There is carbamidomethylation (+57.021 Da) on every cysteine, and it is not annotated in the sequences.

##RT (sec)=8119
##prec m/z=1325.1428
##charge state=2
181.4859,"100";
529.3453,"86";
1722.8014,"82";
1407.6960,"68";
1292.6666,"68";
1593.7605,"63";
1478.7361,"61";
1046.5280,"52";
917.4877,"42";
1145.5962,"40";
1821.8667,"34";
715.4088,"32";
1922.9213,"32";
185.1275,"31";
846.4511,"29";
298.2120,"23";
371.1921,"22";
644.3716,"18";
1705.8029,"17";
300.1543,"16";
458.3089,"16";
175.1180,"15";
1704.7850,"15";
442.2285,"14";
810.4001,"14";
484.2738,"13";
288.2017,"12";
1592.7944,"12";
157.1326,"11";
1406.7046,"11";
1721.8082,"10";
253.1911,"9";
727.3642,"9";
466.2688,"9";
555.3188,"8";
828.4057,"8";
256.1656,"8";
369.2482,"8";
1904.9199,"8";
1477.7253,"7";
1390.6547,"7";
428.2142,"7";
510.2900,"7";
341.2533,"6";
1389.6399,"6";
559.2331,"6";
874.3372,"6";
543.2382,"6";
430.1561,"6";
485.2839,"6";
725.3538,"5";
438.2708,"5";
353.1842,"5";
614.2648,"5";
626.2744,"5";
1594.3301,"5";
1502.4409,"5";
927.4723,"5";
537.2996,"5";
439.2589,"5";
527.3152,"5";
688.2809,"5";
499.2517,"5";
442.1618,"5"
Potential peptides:
#1 LALADAGDTVEDAN[Deamidated]FVEAMADAGILR (0.98)
Mods: deamidation on N14
Formula: C113H181N29O42S
Mass error: +2.7 ppm
Bond coverage: 22 of 25
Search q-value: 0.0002
Organism: Homo sapiens
Peak annotations: {"a2": 157.1326, "y1": 175.1180, "b2": 185.1275, "ALA internal": 256.1656, "y2": 288.2017, "b3": 298.2120, "LAD internal": 300.1543, "a4": 341.2533, "b4": 369.2482, "ALAD internal": 371.1921, "y4": 458.3089, "b5-18": 466.2688, "b5": 484.2738, "a6": 527.3152, "y5": 529.3453, "b6-18": 537.2996, "b6": 555.3188, "y6": 644.3716, "y7": 715.4088, "b8": 727.3642, "b9-18": 810.4001, "b9": 828.4057, "y8": 846.4511, "y9": 917.4877, "b10": 927.4723, "y10": 1046.5280, "y11": 1145.5962, "y12": 1292.6666, "y13-17": 1390.6547, "y13": 1407.6960, "y14": 1478.7361, "y15": 1593.7605, "y16-18": 1704.7850, "y16-18 M+1": 1705.8029, "y16": 1722.8014, "y17": 1821.8667, "y18-18": 1904.9199, "y18": 1922.9213}

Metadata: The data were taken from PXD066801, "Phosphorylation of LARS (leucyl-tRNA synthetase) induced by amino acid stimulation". Organism(s): Homo sapiens. Experimental condition: strain: HEK293T; material: cells; genotype: overexpression of FLAG-tagged LARS; extract: anti-FLAG affinity purification, in-gel digest of LARS band. Proteins were proteolysed with trypsin. The mass spectrometer used for acquisition was Orbitrap Eclipse.